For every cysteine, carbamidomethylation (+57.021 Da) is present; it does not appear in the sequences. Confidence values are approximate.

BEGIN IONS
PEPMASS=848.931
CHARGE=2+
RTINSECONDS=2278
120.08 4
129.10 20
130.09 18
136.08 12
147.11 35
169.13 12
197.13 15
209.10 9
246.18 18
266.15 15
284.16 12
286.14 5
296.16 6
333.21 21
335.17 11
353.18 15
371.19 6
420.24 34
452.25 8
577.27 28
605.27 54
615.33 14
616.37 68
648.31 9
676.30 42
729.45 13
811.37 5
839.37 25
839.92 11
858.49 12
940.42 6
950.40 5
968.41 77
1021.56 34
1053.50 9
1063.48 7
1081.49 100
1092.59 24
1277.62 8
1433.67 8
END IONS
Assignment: (-17.03)-QALGDHAYEIPVSSVK [high]
Modified residues: cyclisation to pyroglutamate on the N-terminus
Chemical formula: C76H117N19O25
Share of listed intensity explained: 99%
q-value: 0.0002
Taxon: Coprothermobacter proteolyticus
Observed mass: 1695.847 Da
Annotated peaks: b10 = 1081.49 | b9 = 968.41 | y6 = 616.37 | b6 = 605.27 | b7 = 676.30 | y1 = 147.11 | y4 = 420.24 | y9 = 1021.56 | a6 = 577.27 | b8 = 839.37 | y10 = 1092.59 | y3 = 333.21 | y1-H2O = 129.10 | y2 = 246.18 | y1-NH3 = 130.09 | int. PVS-H2O = 266.15 | b4 = 353.18 | int. PV = 197.13 | y11²⁺ = 615.33 | y7 = 729.45 | int. PV-CO = 169.13 | int. PVS = 284.16 | imm(Y) = 136.08 | y8 = 858.49 | b4-H2O = 335.17 | parent-H2O²⁺ = 839.92 | a7 = 648.31 | a10 = 1053.50 | int. HA = 209.10 | b12 = 1277.62 | b14-H2O = 1433.67 | b10-H2O = 1063.48 | a9 = 940.42 | int. PVSS = 371.19 | b3 = 296.16 | int. LGD = 286.14 | b9-H2O = 950.40 | a8 = 811.37

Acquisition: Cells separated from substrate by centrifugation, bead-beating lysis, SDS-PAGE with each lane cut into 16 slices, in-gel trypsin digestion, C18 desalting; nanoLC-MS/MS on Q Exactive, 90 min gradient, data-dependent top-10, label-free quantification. Conditions of this sample: organism: SEM1b microbial consortium (Ruminiclostridium thermocellum, Coprothermobacter proteolyticus, Methanothermobacter thermautotrophicus and others); material: cells from culture; medium: spruce cellulose medium; time: 23 h. Enzymatic digestion was performed using trypsin. Setup: Q Exactive, HCD.